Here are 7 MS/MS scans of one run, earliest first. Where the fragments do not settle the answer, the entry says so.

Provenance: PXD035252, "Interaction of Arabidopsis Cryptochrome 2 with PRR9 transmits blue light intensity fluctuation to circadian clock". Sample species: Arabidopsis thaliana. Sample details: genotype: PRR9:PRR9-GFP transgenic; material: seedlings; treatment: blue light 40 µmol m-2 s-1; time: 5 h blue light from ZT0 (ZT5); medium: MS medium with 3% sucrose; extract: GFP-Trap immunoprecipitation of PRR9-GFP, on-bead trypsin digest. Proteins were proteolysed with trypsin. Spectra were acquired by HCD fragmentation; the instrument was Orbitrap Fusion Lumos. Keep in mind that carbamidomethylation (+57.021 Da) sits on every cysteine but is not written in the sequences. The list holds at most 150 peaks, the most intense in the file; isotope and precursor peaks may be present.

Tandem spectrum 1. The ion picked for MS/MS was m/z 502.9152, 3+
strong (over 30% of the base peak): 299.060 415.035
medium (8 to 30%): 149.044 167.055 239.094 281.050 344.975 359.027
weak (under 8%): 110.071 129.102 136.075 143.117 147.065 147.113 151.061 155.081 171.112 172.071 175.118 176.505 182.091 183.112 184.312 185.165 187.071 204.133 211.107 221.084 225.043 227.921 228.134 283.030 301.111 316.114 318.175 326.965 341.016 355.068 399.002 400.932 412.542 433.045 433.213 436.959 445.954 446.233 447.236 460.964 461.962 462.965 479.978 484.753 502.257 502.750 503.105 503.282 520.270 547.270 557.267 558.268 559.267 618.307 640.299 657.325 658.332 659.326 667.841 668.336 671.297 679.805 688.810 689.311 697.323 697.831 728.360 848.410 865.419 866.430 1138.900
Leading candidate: INGEEVHAHTTNGK (prob. 0.60)
Explained peaks: y1 147.113, y2 204.133, y3 318.175, y5 520.270, y6 657.325, y7 728.360, y8 865.419, y8²⁺ 433.213, y10²⁺ 547.270, y12²⁺ 640.299, y13²⁺ 697.323, b2 228.134, y1-H2O 129.102, y8-NH3 848.410, y13-NH3²⁺ 688.810, b2-NH3 211.107, immonium H 110.071, y6 M+1 658.332, y13-NH3²⁺ M+1 689.311, y13²⁺ M+1 697.831

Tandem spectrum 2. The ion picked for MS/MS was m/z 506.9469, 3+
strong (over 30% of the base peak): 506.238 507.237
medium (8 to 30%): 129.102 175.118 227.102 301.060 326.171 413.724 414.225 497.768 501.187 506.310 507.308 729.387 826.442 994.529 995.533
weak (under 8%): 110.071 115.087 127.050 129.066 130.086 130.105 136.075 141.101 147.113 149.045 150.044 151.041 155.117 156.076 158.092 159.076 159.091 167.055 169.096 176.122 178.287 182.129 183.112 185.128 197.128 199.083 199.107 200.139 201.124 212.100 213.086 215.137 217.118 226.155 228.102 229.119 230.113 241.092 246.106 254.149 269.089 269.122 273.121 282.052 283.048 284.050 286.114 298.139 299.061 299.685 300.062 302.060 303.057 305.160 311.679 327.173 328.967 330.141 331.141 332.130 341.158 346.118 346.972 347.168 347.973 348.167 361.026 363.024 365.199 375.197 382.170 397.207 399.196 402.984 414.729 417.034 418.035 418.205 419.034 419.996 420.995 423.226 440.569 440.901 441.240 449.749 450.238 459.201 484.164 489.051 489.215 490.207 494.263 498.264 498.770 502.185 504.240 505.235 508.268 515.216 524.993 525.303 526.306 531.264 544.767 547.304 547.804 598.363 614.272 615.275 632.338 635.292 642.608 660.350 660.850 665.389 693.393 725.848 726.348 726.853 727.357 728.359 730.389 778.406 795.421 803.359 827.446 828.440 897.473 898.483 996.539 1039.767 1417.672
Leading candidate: KAPEVPAPPKEAER (prob. 0.99)
Explained peaks: y1 175.118, y3 375.197, y4 504.240, y5 632.338, y6 729.387, y6²⁺ 365.199, y7 826.442, y7²⁺ 413.724, y8 897.473, y9 994.529, y9²⁺ 497.768, y10²⁺ 547.304, y12²⁺ 660.350, y12³⁺ 440.569, b2 200.139, b5 525.303, b6²⁺ 311.679, b7 693.393, y1-NH3 158.092, b2-H2O 182.129, b2-NH3 183.112, b5-H2O²⁺ 254.149, internal APE 298.139, internal PEV 326.171, internal APEV 397.207, internal PEVP 423.226, internal PEVPA 494.263, y1 M+1 176.122, internal PEV M+1 327.173, y7²⁺ M+1 414.225, y7²⁺ M+2 414.729, y12³⁺ M+1 440.901, y12³⁺ M+2 441.240, b5 M+1 526.306, y10²⁺ M+1 547.804, y12²⁺ M+1 660.850, y6 M+1 730.389, y7 M+1 827.446, y9 M+1 995.533, y9 M+2 996.539

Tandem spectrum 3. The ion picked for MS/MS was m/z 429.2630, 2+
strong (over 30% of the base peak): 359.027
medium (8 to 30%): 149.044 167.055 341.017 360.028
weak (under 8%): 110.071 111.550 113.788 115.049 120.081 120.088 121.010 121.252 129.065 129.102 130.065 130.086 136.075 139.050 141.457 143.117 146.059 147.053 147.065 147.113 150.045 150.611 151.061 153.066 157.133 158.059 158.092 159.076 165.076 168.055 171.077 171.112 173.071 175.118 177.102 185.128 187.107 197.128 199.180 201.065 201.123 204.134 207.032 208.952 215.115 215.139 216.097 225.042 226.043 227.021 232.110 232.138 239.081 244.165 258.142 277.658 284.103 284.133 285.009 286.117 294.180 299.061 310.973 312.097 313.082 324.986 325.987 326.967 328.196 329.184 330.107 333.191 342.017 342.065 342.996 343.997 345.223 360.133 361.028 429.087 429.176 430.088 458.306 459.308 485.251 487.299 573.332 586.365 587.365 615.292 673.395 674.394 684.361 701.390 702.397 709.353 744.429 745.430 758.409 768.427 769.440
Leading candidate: LASQILGR (prob. 0.60)
Explained peaks: y1 175.118, y2 232.138, y3 345.223, y4 458.306, y5 586.365, y6 673.395, y7 744.429, b2 185.128, y1-NH3 158.092, y2-NH3 215.115, y3-NH3 328.196, a2 157.133, a3 244.165, y4 M+1 459.308, y5 M+1 587.365, y6 M+1 674.394, y7 M+1 745.430

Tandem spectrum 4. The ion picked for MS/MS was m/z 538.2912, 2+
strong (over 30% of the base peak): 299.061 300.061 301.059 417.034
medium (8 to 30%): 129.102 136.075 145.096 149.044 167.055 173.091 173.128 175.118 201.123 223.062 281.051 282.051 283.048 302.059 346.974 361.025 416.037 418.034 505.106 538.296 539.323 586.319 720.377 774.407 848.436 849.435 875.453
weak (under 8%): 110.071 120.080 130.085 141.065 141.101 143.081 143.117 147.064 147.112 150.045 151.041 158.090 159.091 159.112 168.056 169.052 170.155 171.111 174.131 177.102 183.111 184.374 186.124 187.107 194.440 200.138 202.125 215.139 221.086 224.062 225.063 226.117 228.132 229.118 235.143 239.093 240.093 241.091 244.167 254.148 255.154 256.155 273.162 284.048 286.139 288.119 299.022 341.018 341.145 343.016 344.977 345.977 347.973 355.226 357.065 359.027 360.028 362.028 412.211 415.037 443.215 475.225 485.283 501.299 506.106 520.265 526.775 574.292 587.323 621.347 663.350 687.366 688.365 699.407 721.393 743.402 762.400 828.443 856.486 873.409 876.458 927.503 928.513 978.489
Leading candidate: SLTSLVNGER (prob. 0.90)
Explained peaks: y1 175.118, y4 475.225, y5 574.292, y7 774.407, y8 875.453, b2 201.123, y1-NH3 158.090, b2-H2O 183.111, a2 173.128, a2 M+1 174.131, b2 M+1 202.125, y8 M+1 876.458

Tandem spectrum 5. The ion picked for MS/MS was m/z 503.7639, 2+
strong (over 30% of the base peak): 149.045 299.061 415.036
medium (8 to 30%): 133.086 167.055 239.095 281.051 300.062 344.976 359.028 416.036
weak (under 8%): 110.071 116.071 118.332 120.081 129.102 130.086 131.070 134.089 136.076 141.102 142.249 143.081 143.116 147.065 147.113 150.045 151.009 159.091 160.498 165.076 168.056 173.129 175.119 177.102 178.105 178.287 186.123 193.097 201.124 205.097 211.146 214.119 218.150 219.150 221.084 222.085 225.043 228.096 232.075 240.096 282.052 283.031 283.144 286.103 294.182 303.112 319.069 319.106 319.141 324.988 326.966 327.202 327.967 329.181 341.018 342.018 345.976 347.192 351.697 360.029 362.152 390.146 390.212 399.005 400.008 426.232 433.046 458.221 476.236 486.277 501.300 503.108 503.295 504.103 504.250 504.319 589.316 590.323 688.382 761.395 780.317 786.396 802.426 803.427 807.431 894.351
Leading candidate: GFNVIEEAK (prob. 0.90)
Explained peaks: y1 147.113, y2 218.150, y3 347.192, y4 476.236, y5 589.316, y6 688.382, y7 802.426, b2 205.097, b3 319.141, y1-H2O 129.102, y1-NH3 130.086, y2-NH3 201.124, y3-H2O 329.181, y4-H2O 458.221, a2 177.102, immonium F 120.081, a2 M+1 178.105, y5 M+1 590.323, y7 M+1 803.427

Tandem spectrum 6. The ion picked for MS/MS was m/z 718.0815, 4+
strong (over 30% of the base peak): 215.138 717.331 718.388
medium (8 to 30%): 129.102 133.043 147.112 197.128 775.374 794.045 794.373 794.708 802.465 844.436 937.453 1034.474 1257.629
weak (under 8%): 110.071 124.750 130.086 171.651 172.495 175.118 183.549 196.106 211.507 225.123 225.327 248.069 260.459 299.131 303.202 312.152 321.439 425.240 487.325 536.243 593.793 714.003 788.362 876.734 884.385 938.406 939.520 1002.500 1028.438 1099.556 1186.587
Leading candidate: ELSCGPSAGHAGCGGTLASCHSLDIAGVK (prob. 0.90)
Explained peaks: y1 147.112, y3 303.202, y5 487.325, y8 802.465, y9 939.520, y10 1099.556, y11 1186.587, y11²⁺ 593.793, y12 1257.629, y19²⁺ 937.453, y21²⁺ 1034.474, y25³⁺ 794.045, y1-H2O 129.102, y1-NH3 130.086, b2-H2O 225.123, b3-H2O 312.152, a2 215.138, internal SC 248.069, immonium H 110.071, immonium C(cam) 133.043, y25³⁺ M+1 794.373, y25³⁺ M+2 794.708

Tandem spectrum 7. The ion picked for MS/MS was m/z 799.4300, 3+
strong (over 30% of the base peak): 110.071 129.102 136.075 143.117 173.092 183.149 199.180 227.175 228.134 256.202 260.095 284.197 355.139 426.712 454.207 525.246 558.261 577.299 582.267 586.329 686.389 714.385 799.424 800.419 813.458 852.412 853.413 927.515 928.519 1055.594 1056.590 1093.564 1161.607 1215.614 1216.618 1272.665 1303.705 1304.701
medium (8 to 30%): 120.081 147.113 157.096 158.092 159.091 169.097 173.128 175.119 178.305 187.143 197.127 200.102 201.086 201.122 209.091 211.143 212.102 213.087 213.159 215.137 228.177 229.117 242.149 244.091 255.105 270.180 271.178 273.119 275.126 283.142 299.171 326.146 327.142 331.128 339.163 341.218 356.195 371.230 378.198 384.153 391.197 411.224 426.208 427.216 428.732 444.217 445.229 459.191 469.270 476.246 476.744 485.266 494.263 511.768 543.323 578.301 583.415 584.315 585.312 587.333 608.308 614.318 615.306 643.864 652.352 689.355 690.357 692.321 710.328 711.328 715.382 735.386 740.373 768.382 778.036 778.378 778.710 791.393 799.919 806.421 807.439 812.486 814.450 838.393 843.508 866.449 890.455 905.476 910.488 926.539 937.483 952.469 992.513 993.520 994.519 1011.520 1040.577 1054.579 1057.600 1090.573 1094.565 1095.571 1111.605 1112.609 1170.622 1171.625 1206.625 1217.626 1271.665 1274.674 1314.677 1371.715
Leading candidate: HHGIPFYVAAPLTSVDLSLSSGK (prob. 0.90)
Explained peaks: y1 147.113, y4 378.198, y8 806.421, y9 905.476, y10 992.513, b2 275.126, b4 445.229, b6 689.355, b7 852.412, b7²⁺ 426.712, b8²⁺ 476.246, b9²⁺ 511.768, b10 1093.564, b12 1303.705, b12²⁺ 652.352, y1-H2O 129.102, y15-H2O²⁺ 714.385, parent³⁺ 799.424, immonium H 110.071, immonium F 120.081, immonium Y 136.075, b7²⁺ M+1 427.216, b6 M+1 690.357, b7 M+1 853.413, y10 M+1 993.520, b10 M+1 1094.565, b10 M+2 1095.571, b12 M+1 1304.701
Probable co-eluting peptide: NPNLASLVVDPDFAK, 2+, precursor 800.42. Ions: b2 212.102, b3 326.146, y5 577.299, y6 692.321, y7 791.393, y8 890.455, y10 1090.573, y11 1161.607